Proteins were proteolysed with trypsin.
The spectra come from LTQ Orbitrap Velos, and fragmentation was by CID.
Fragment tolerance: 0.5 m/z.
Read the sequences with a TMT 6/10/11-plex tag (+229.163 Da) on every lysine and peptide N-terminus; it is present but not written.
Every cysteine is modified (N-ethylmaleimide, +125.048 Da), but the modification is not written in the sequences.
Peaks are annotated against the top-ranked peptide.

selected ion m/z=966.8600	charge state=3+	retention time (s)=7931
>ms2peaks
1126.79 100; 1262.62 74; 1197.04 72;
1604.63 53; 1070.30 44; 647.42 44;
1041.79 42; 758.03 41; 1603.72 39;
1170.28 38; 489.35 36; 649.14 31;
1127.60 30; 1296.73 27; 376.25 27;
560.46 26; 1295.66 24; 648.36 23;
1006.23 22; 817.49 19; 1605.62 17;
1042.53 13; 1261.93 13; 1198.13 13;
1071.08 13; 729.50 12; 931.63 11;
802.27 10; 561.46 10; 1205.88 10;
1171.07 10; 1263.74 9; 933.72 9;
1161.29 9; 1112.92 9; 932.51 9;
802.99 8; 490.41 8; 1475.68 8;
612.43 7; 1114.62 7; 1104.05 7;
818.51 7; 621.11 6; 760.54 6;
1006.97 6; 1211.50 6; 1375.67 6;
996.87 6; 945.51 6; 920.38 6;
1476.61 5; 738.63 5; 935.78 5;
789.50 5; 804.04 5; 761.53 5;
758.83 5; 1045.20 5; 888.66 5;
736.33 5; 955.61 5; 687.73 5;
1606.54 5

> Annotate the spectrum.
376.25 [y1], 489.35 [y2], 560.46 [y3], 647.42 [y4], 760.54 [y5], 817.49 [y6], 888.66 [y7], 1295.66 [y10], 612.43 [b4], 1211.50 [b9], 1475.68 [b11], 738.63 [b11^2+], 1603.72 [b13], 802.27 [b13^2+], 1006.23 [b16^2+], 1041.79 [b17^2+], 1070.30 [b18^2+], 1126.79 [b19^2+], 1170.28 [b20^2+], 1205.88 [b21^2+], 1262.62 [b22^2+], 729.50 [b11-H2O^2+], 758.03 [b12-H2O^2+], 996.87 [b16-H2O^2+], 1161.29 [b20-H2O^2+], 490.41 [y2 iso1], 561.46 [y3 iso1], 648.36 [y4 iso1], 818.51 [y6 iso1], 1476.61 [b11 iso1]

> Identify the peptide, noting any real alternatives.
#1 IGIVGGCQEYTGAPYFAGISALK: very high, 99%

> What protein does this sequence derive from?
ATP-dependent (S)-NAD(P)H-hydrate dehydratase (Naxd, Q9CZ42), residues 72 to 94.

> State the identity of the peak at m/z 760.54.
The ion at m/z 760.54 is y5, corresponding to the last 5 residues (ISALK), charge 1+.